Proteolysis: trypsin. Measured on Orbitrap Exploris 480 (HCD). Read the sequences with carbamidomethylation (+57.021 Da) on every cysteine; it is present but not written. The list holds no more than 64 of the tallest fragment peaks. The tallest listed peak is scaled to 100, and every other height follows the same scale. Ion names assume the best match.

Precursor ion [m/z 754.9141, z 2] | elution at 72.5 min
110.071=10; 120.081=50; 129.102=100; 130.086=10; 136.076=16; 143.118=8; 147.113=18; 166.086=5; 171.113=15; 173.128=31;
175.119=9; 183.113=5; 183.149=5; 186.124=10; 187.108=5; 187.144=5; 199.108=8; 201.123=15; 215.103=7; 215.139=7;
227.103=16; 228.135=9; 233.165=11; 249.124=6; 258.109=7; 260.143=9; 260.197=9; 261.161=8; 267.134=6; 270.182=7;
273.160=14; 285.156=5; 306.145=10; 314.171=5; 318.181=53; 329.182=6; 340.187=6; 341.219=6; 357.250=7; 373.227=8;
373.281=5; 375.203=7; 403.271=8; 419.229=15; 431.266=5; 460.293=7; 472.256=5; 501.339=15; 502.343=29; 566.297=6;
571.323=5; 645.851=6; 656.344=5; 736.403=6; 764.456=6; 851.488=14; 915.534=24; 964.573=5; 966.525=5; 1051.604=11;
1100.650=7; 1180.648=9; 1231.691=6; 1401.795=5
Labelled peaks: 129.102 y1-H2O | 130.086 y1-NH3 | 136.076 immonium Y | 147.113 y1 | 173.128 a2 | 183.113 b2-H2O | 201.123 b2 | 260.197 y2 | 329.182 b3 | 373.281 y3 | 645.851 y11-H2O 2+ | 764.456 y6 | 851.488 y7 | 964.573 y8 | 1051.604 y9 | 1180.648 y10
Interpretation: SLQESLSYLDLLK - 99%
Mods: none
Chemical formula: C68H113N15O23
Calculated mass: 1507.8134 Da
Error: +0.2 ppm
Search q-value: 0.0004
Precursor neutral mass: 1507.814 Da
Residues whose order the peaks leave open: S1-L2, Y8-D10
Another precursor seems to contribute: MKIGFIGLGIMGKPMSLNLLK, charge 3, m/z 754.44; its peaks: 260.143 b2 | 373.227 b3 | 915.534 y8 | 1100.650 y10 | 1231.691 y11 | 1401.795 y13